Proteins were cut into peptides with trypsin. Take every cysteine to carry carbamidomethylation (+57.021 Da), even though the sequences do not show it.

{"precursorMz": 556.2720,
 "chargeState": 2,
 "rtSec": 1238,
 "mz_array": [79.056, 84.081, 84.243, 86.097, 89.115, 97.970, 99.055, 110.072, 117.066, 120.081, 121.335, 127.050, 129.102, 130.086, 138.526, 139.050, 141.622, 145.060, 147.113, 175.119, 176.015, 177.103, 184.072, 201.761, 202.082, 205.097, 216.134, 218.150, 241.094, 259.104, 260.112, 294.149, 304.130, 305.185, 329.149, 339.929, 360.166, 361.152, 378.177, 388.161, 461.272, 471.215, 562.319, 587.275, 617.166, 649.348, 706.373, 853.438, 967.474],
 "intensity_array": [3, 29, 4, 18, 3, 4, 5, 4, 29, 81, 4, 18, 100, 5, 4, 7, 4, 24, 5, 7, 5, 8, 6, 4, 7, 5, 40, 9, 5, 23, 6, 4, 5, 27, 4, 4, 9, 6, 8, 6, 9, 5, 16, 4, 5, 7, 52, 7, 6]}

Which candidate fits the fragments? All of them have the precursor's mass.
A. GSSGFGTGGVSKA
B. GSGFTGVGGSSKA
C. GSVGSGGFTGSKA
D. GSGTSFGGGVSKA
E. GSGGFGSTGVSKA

E, namely GSGGFGSTGVSKA.

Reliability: confident
Assigned peaks: 84.081 imm. K-NH3, 117.066 a2, 120.081 imm. F, 127.050 b2-H2O, 145.060 b2, 177.103 internal-GF-CO, 184.072 b3-H2O, 202.082 b3, 205.097 internal-GF, 216.134 internal-SK, 218.150 y2, 241.094 b4-H2O, 259.104 b4, 305.185 y3, 388.161 b5-H2O, 461.272 y5, 562.319 y6, 649.348 y7, 706.373 y8, 853.438 y9, 967.474 y11